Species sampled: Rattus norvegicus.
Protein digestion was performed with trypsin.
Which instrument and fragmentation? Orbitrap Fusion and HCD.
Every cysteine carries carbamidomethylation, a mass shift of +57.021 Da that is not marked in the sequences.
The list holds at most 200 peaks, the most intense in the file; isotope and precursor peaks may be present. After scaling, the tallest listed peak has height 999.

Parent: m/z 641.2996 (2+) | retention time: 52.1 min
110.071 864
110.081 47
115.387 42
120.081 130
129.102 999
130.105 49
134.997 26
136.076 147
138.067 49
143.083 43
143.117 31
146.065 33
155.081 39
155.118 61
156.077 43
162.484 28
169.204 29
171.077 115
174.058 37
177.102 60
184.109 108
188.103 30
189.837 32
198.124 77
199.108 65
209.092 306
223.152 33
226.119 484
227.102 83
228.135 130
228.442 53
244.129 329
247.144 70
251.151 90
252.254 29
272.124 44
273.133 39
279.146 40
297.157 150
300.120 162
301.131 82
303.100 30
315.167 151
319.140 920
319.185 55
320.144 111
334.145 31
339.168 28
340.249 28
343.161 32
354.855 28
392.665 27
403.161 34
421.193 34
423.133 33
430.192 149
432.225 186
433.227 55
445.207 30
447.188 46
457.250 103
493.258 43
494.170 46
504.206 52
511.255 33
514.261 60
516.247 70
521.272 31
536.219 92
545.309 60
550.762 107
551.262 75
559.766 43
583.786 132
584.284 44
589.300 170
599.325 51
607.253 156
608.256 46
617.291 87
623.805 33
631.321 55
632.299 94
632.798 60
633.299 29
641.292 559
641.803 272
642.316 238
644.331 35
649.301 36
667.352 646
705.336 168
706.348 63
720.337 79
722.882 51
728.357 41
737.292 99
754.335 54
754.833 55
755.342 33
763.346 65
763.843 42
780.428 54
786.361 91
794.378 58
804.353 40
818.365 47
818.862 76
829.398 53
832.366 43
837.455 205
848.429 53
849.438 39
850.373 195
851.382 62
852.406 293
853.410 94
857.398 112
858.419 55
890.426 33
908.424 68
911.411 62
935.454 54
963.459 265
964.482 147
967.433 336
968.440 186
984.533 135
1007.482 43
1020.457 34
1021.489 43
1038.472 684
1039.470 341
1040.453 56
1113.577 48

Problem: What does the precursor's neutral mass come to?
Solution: Multiplying (m/z − 1.00728) by 2 gives a neutral mass of 1280.585 Da.

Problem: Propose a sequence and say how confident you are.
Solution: DKADFCIIHY - 0.99

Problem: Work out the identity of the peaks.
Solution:
- 110.071: H immonium
- 120.081: F immonium
- 136.076: Y immonium
- 226.119: b2-H2O
- 227.102: b2-NH3
- 244.129: b2
- 251.151: internal IH
- 297.157: b3-H2O
- 301.131: y2-H2O
- 315.167: b3
- 319.140: y2
- 320.144: y2 iso1
- 421.193: internal FCI
- 423.133: internal DFC
- 430.192: b4
- 432.225: y3
- 433.227: y3 iso1
- 494.170: internal ADFC
- 536.219: internal DFCI
- 545.309: y4
- 550.762: b9++
- 551.262: b9++ iso1
- 583.786: y9++
- 584.284: y9++ iso1
- 632.299: precursor-H2O++
- 632.798: precursor-H2O++ iso1
- 633.299: precursor-H2O++ iso2
- 705.336: y5
- 737.292: b6
- 832.366: b7-H2O
- 850.373: b7
- 851.382: b7 iso1
- 852.406: y6
- 853.410: y6 iso1
- 963.459: b8
- 967.433: y7
- 968.440: y7 iso1
- 1020.457: y8-H2O
- 1038.472: y8
- 1039.470: y8 iso1